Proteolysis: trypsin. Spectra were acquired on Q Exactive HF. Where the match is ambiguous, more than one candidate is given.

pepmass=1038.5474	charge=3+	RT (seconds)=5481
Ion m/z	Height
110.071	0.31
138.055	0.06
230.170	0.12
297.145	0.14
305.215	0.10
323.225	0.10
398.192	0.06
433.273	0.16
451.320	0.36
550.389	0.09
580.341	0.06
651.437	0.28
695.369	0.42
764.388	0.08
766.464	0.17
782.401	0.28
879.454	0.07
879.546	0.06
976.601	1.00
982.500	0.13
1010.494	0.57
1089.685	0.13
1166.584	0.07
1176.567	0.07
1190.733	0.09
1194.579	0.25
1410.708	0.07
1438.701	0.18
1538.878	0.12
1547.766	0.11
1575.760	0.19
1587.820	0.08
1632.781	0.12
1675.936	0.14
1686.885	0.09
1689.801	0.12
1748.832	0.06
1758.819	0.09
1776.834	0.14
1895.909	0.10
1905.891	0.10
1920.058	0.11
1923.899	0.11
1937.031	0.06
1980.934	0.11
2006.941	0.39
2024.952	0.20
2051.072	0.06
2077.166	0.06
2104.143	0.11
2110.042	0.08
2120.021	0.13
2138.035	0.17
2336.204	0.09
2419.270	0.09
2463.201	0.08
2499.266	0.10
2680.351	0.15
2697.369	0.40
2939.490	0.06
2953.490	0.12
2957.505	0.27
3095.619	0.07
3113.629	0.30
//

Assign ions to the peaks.
y1 +K(+304.21) 451.32
y2 +V 550.39
y3 +T 651.44
y4 +D 766.46
y5 +L 879.55
y6 +P 976.60
y7 +L 1089.69
y8 +T 1190.73
y12 1538.88
y13 +H 1675.94
y15 +PF 1920.06
y17 +PS 2104.14
y20 +SPM 2419.27
b1 +(+304.21)-Q 433.27
b2 +F 580.34
b3 +D 695.37
b4 +S 782.40
b5 +P 879.45
b6 +M 1010.49
b8 +PS 1194.58
b10 +PF 1438.70
b11 +H 1575.76
b12 +G 1632.78
b13 +G 1689.80
b14 +S 1776.83
b15 +F 1923.90
b16 +T 2024.95
b17 +L 2138.04
b20 +PLD 2463.20
b4-H2O 764.39
b8-H2O 1176.57
b14-H2O 1758.82
b15-H2O 1905.89
b16-H2O 2006.94
b17-H2O 2120.02
a6 982.50
a8 1166.58
a10 1410.71
a11 1547.77
a14 1748.83
a15 1895.91
a17 2110.04
p 3113.63
imm H 110.07
cleaved tag 305.22

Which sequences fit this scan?
(+304.21)-QFDSPMPSPFHGGSFTLPLDTVK(+304.21) 0.99